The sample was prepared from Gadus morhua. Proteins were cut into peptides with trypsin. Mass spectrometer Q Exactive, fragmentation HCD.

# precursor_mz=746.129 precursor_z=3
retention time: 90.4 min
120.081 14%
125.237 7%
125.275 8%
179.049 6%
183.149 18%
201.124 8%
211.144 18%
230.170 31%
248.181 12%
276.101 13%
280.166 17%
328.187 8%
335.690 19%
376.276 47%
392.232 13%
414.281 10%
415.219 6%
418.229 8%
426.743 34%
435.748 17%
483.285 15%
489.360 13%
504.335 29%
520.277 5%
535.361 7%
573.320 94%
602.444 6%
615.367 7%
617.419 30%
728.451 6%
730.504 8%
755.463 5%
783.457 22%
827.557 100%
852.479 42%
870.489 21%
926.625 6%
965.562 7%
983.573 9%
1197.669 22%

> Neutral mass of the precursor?
2235.365 Da [(m/z − 1.00728) × 3].

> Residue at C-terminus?
Lysine, K.

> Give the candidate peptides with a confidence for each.
- [+229.1629]-ATGNPLSLVDLVPLLQK[+229.1629]	almost certain

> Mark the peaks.
827.557: y5, 573.320: b4, 376.276: y1, 852.479: b7-H2O, 230.170: whole tag, 617.419: y3, 504.335: y2, 1197.669: b10, 783.457: b6, 870.489: b7, 183.149: PL-CO internal, 211.144: PL internal, 414.281: y5^2+, 983.573: b8, 201.124: LS internal, 328.187: LVD internal, 730.504: y4, 965.562: b8-H2O, 415.219: SLVD internal, 926.625: y6, 755.463: a6

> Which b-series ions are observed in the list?
b4, b6, b7, b8 and b10.

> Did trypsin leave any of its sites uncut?
No.

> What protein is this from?
Huntingtin (A0A8C5F7R8), residues 733 to 749 (not unique: other genes encoding it, 1).